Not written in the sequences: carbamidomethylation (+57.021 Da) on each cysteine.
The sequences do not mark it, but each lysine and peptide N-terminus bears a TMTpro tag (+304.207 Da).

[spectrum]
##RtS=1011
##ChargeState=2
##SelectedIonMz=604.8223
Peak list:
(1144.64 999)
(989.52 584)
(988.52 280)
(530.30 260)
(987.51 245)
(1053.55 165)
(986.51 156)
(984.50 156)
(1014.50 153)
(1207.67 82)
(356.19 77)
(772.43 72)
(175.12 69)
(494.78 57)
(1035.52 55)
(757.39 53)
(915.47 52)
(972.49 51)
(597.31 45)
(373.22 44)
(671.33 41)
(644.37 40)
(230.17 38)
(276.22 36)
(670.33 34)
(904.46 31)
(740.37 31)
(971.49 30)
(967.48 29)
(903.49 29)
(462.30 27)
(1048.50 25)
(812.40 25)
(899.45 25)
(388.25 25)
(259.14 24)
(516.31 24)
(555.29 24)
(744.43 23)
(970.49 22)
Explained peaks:
175.12 → y1
373.22 → y3
757.39 → y6
259.14 → y2-NH3
356.19 → y3-NH3
740.37 → y6-NH3
516.31 → b2-CH4SO
644.37 → b3-CH4SO
772.43 → b4-CH4SO
915.47 → b5-H2O
Proposed peptides:
1. M(+15.99)QQQPTR | 90%
Formula: C43[13C]7H86N14[15N]2O16S | Share of listed intensity explained: 11% | Bond coverage: 3 of 6 | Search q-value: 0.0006 | Protein: ATP-binding cassette sub-family F member 3 (Abcf3, Q8K268)

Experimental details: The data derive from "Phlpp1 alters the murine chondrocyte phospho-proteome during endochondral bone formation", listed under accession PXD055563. The sample analysed here came from Mus musculus. Sample details: material: chondrocytes; extract: total protein (unenriched); fraction: 04. Cleavage enzyme: trypsin. Spectrometer: Orbitrap Fusion Lumos.